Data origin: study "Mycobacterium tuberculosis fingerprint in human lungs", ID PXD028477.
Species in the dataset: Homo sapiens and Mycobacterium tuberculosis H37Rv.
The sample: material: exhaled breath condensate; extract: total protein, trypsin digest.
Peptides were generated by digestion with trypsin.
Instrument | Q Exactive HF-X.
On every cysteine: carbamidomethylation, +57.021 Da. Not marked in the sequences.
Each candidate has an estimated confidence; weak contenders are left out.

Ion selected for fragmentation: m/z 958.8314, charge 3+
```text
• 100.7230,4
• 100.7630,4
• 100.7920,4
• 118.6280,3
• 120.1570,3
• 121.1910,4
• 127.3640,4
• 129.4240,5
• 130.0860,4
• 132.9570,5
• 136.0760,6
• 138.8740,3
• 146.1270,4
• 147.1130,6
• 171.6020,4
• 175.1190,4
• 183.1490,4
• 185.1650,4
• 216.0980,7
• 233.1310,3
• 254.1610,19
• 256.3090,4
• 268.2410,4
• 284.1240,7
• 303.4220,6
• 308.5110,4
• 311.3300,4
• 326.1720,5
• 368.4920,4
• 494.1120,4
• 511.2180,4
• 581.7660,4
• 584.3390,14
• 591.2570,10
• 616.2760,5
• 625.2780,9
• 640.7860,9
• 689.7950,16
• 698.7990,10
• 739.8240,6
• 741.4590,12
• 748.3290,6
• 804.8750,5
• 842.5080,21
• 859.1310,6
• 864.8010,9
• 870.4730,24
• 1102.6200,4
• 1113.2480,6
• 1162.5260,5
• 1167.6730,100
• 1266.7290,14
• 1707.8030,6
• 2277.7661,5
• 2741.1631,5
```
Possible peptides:
1) TNPDAAAHQQQSM(ox)VLVPIDTPGVTIVR [fairly confident, 90%]
Chemical formula: C123H204N36O41S
Mass error: +0.6 ppm
Share of listed intensity explained: 56%
Source protein: Probable acyl-CoA dehydrogenase FadE2 (fadE2, P96831)
Protein's organism: Mycobacterium tuberculosis
Order not shown by the fragments: T1-N2, P3-Q11, P17-D19, P21-V26
Annotated peaks:
```text
• 100.7230,4 <unknown>
• 100.7630,4 <unknown>
• 100.7920,4 <unknown>
• 118.6280,3 <unknown>
• 120.1570,3 <unknown>
• 121.1910,4 <unknown>
• 127.3640,4 <unknown>
• 129.4240,5 <unknown>
• 130.0860,4 <unknown>
• 132.9570,5 <unknown>
• 136.0760,6 <unknown>
• 138.8740,3 <unknown>
• 146.1270,4 <unknown>
• 147.1130,6 <unknown>
• 171.6020,4 <unknown>
• 175.1190,4 <y_1>
• 183.1490,4 <unknown>
• 185.1650,4 <unknown>
• 216.0980,7 <b_2>
• 233.1310,3 <unknown>
• 254.1610,19 <unknown>
• 256.3090,4 <unknown>
• 268.2410,4 <unknown>
• 284.1240,7 <internal PDA>
• 303.4220,6 <unknown>
• 308.5110,4 <unknown>
• 311.3300,4 <unknown>
• 326.1720,5 <internal PID>
• 368.4920,4 <unknown>
• 494.1120,4 <unknown>
• 511.2180,4 <unknown>
• 581.7660,4 <b_11++>
• 584.3390,14 <y_11++>
• 591.2570,10 <unknown>
• 616.2760,5 <b_12-H2O++>
• 625.2780,9 <b_12++>
• 640.7860,9 <unknown>
• 689.7950,16 <b_13-H2O++>
• 698.7990,10 <b_13++>
• 739.8240,6 <b_14-NH3++>
• 741.4590,12 <y_7>
• 748.3290,6 <b_14++>
• 804.8750,5 <b_15++>
• 842.5080,21 <y_8>
• 859.1310,6 <unknown>
• 864.8010,9 <unknown>
• 870.4730,24 <unknown>
• 1102.6200,4 <unknown>
• 1113.2480,6 <unknown>
• 1162.5260,5 <b_11>
• 1167.6730,100 <y_11>
• 1266.7290,14 <y_12>
• 1707.8030,6 <b_16>
• 2277.7661,5 <unknown>
• 2741.1631,5 <unknown>
```